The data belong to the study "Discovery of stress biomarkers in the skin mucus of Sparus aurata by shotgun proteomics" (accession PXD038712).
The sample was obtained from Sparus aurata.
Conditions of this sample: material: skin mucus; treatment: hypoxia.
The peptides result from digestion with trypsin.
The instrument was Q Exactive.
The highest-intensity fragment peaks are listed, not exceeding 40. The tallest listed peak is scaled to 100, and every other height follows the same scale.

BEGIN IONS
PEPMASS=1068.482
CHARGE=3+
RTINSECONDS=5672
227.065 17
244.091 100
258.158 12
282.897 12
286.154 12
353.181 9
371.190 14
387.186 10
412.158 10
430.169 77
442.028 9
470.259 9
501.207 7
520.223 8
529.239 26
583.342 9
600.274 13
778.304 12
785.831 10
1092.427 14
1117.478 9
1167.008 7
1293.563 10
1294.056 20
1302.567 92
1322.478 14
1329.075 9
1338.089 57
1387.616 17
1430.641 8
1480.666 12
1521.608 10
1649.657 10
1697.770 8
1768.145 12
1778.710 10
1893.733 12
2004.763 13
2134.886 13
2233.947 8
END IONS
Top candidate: DQWVAPSSVVLQDEGAAKDDNAEEEDEEK
P(correct): 90%
Modified residues: none
Monoisotopic mass: 3202.4062 Da
Backbone bonds with an ion: 15 of 28
Annotated peaks: {"520.223": "y4", "778.304": "y6 +EE", "1092.427": "y9 +NAE", "1322.478": "y11 +DD", "1521.608": "y13 +AK", "1649.657": "y15 +GA", "1778.710": "y16 +E", "1893.733": "y17 +D", "2134.886": "y19 +LQ", "2233.947": "y20 +V", "1117.478": "y20^2", "1167.008": "y21^2 +V", "1302.567": "y24^2 +PSS", "1338.089": "y25^2 +A", "1387.616": "y26^2 +V", "1480.666": "y27^2 +W", "244.091": "b2 +DQ", "430.169": "b3 +W", "529.239": "b4 +V", "600.274": "b5 +A", "387.186": "y3-H2O", "2004.763": "y18-NH3", "1293.563": "y24-H2O^2", "1294.056": "y24-NH3^2", "1329.075": "y25-H2O^2", "227.065": "b2-NH3", "412.158": "b3-H2O", "258.158": "internal WV-CO", "286.154": "internal WV", "371.190": "internal PSSV", "470.259": "internal PSSVV", "583.342": "internal PSSVVL"}